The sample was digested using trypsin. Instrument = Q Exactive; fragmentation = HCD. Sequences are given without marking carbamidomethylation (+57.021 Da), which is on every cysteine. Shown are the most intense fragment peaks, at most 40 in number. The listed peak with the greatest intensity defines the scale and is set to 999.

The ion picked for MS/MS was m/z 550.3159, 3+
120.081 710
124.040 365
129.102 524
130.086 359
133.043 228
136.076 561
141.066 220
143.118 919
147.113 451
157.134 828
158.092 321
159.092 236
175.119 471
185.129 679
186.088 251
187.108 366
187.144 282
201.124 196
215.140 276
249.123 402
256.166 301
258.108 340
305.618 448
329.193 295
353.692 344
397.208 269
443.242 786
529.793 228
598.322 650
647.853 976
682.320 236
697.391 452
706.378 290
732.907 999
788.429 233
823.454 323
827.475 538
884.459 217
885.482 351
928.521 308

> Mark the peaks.
immonium F	120.081
a2	157.134
y1-NH3	158.092
y1	175.119
b2	185.129
internal TF	249.123
b3	256.166
y3	329.193
b7++	353.692
y9++	529.793
y10++	598.322
y11++	647.853
y12++	697.391
y13++	732.907

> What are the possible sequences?
ALAVVHDTFRPIPGR
Estimated confidence: firm, 99%

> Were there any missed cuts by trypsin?
It has none.

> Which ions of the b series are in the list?
b2, b3 and b7.

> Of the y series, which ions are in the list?
y1, y3, y9, y10, y11, y12 and y13.